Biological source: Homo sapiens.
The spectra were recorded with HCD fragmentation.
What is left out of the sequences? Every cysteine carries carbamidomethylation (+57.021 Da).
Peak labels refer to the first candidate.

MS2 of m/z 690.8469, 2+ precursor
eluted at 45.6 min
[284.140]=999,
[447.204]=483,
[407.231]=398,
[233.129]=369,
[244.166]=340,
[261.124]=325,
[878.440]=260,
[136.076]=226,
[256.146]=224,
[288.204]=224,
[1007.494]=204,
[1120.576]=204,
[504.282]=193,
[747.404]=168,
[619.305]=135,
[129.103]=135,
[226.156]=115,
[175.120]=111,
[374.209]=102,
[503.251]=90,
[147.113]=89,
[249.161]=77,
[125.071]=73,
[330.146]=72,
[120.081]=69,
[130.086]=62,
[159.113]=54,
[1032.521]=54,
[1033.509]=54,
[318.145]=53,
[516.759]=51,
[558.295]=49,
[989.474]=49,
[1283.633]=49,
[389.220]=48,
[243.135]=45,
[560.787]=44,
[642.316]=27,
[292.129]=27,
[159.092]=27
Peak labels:
y1 +R: 175.12
y2 +I: 288.20
y4 +SE: 504.28
y5 +D: 619.31
y6 +K: 747.40
y7 +M: 878.44
y8 +E: 1007.49
y9 +L: 1120.58
y9^2: 560.79
y10 +Y: 1283.63
y10^2: 642.32
b2 +PY: 261.12
b3 +L: 374.21
b4 +E: 503.25
y8-H2O: 989.47
a2: 233.13
int LE: 243.14
Y immonium: 136.08
Possible sequences:
1. PYLEMKDSEIR, probability 99%
Precursor mass error: +2.7 ppm
Cleavages seen: 9 of 10
From protein: THO complex subunit 1 (THOC1, Q96FV9)
Organism: Homo sapiens